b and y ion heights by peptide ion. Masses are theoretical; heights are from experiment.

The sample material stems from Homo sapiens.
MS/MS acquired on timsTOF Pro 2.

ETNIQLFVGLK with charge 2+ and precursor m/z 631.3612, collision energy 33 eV
260.197	69 <y2>
345.140	100 <b3>
563.355	37 <y5>
676.439	92 <y6>
804.498	61 <y7>
917.582	56 <y8>
1031.625	17 <y9>

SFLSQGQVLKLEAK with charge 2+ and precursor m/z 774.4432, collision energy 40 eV
218.150	9 <y2>
235.108	39 <b2>
347.193	38 <y3>
348.192	100 <b3>
435.224	50 <b4>
460.277	46 <y4>
563.282	6 <b5>
588.372	47 <y5>
620.304	37 <b6>
701.456	56 <y6>
748.362	27 <b7>
800.524	21 <y7>
847.431	14 <b8>
928.583	19 <y8>
960.515	32 <b9>
985.604	77 <y9>
1088.610	12 <b10>
1113.663	6 <y10>
1200.695	49 <y11>
1201.694	44 <b11>
1313.779	24 <y12>
1330.737	13 <b12>
1401.774	22 <b13>

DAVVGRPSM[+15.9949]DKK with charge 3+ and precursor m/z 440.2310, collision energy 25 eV
275.208	40 <y2>
467.742	40 <y8^2+>
517.277	66 <y9^2+>
566.811	100 <y10^2+>
934.477	9 <y8>

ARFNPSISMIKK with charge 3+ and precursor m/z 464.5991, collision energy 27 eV
245.132	69 <b4^2+>
275.208	22 <y2>
375.214	16 <b3>
388.292	14 <y3>
489.257	100 <b4>
519.332	42 <y4>
606.364	32 <y5>
673.342	22 <b6>
719.448	18 <y6>
806.480	6 <y7>
1004.498	26 <b9>

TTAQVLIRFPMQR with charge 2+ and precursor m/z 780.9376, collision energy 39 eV
303.178	48 <y2>
501.267	95 <b5>
531.271	54 <y4>
614.351	41 <b6>
678.339	21 <y5>
727.435	98 <b7>
883.536	75 <b8>
1358.773	100 <y11>

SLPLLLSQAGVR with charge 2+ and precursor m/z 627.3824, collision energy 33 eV
274.187	43 <y2>
331.209	18 <y3>
402.246	38 <y4>
411.260	7 <b4>
524.344	39 <b5>
530.305	34 <y5>
617.337	100 <y6>
730.421	63 <y7>
843.505	54 <y8>
923.556	39 <b9>
956.589	33 <y9>
980.578	9 <b10>
1053.641	43 <y10>

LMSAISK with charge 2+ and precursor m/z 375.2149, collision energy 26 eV
234.145	100 <y2>
347.229	79 <y3>
418.266	76 <y4>
505.298	69 <y5>
636.339	86 <y6>

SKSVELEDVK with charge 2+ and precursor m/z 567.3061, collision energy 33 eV
246.181	31 <y2>
361.208	65 <y3>
490.251	27 <y4>
603.335	23 <y5>
732.377	71 <y6>
831.446	25 <y7>
888.431	32 <b8>
918.478	100 <y8>

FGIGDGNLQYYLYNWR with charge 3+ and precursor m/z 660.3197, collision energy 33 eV
490.230	45 <b5>
638.305	24 <y4>
661.294	65 <b7>
745.365	47 <y11^2+>
751.389	53 <y5>
774.378	69 <b8>
914.452	100 <y6>
1065.500	47 <b10>
1077.515	45 <y7>

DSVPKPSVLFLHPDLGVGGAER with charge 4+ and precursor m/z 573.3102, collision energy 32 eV
304.162	22 <y2>
375.199	45 <y3>
432.220	41 <y4>
462.263	38 <b9^2+>
485.751	15 <y10^2+>
489.242	100 <y5>
527.282	7 <b5>
554.281	7 <y11^2+>
592.340	7 <b11^2+>
645.331	7 <y7>
660.869	17 <b12^2+>
711.367	22 <b7>
740.899	20 <y14^2+>
758.416	21 <y8>
810.436	28 <b8>
851.962	30 <b16^2+>
873.442	44 <y9>
882.476	43 <y17^2+>
923.520	47 <b9>
970.495	37 <y10>
1070.588	13 <b10>
1107.554	27 <y11>
1183.672	26 <b11>
1220.638	20 <y12>

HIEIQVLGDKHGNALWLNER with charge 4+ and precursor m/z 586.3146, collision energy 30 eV
418.204	100 <y3>
493.277	74 <b4>
531.289	70 <y4>
621.336	22 <b5>
755.381	57 <y13^2+>
813.442	22 <b15^2+>
830.452	98 <y6>
833.488	100 <b7>
901.489	28 <y7>
1209.612	48 <y10>

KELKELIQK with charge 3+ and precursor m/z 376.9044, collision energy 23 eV
258.145	33 <b2>
275.171	18 <y2>
371.229	20 <b3>
379.742	22 <y6^2+>
388.255	27 <y3>
491.800	100 <b8^2+>
499.324	34 <b4>
500.806	86 <y8^2+>
501.340	43 <y4>
628.366	11 <b5>
630.382	18 <y5>
741.451	8 <b6>
758.477	32 <y6>

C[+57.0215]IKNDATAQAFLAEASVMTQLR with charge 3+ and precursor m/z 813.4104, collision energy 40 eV
288.203	10 <y2>
402.189	26 <b7^2+>
416.262	19 <y3>
437.708	21 <b8^2+>
501.737	100 <b9^2+>
516.260	10 <b4>
517.309	52 <y4>
537.256	63 <b10^2+>
610.790	24 <b11^2+>
631.287	9 <b5>
648.350	20 <y5>
667.332	19 <b12^2+>
702.324	4 <b6>
747.418	15 <y6>
803.372	11 <b7>
834.450	17 <y7>
874.409	10 <b8>
905.487	10 <y8>
1002.467	16 <b9>
1034.530	4 <y9>
1073.504	28 <b10>
1105.567	17 <y10>
1218.651	19 <y11>
1220.573	4 <b11>
1333.657	5 <b12>
1365.719	11 <y12>